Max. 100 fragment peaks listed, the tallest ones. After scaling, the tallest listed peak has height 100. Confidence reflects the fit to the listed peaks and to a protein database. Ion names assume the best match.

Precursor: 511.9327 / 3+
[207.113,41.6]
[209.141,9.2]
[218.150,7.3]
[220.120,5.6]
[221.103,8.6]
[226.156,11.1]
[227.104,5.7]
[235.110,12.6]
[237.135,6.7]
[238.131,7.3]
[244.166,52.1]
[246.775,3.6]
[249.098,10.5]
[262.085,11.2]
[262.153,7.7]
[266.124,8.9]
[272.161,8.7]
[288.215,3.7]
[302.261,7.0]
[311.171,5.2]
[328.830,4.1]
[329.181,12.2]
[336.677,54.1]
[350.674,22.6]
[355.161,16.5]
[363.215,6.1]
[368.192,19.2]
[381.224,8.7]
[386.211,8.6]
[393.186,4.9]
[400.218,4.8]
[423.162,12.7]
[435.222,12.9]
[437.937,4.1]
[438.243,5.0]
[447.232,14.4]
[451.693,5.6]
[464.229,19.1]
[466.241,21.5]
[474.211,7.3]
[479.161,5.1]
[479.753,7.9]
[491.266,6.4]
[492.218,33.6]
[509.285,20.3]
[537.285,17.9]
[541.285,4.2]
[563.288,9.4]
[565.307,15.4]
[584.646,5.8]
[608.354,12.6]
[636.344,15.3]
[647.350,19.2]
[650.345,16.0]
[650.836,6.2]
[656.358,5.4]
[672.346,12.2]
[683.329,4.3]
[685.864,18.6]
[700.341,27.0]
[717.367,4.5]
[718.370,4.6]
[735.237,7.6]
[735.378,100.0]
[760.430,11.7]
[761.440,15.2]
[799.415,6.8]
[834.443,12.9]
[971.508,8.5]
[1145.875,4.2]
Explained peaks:
mz,ion
207.113,a2
209.141,internal HV-CO
226.156,y2-H2O
227.104,internal PE
235.110,b2
237.135,internal HV
238.131,internal QH-CO
244.166,y2
266.124,internal QH
272.161,internal AK(+72.02)
329.181,internal K(+72.02)Q
350.674,b5^2+
355.161,internal PEQ
363.215,y3-H2O
368.192,y6^2+
381.224,y3
400.218,internal AK(+72.02)Q
435.222,b3
466.241,internal K(+72.02)QH
492.218,internal PEQH
509.285,y4
541.285,y9-H2O^2+
563.288,b4
565.307,internal K(+72.02)QHV
650.345,y10^2+
672.346,a5
685.864,y11^2+
700.341,b5
717.367,y6-H2O
735.378,y6
799.415,b6
834.443,y7
971.508,y8
Proposed peptide: YAK(+72.02)QHVPEQHPK (moderate)
Precursor neutral mass: 1532.776 Da

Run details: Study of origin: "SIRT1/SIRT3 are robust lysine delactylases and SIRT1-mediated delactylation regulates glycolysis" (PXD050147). The origin of the sample is Homo sapiens. Recorded for this sample: strain: HepG2; material: cells; health: hepatoblastoma; genotype: SIRT1 knockout; extract: lysine lactylation peptide enrichment (pan anti-Kla). enzyme=trypsin. Instrument: Q Exactive HF; fragmentation: HCD.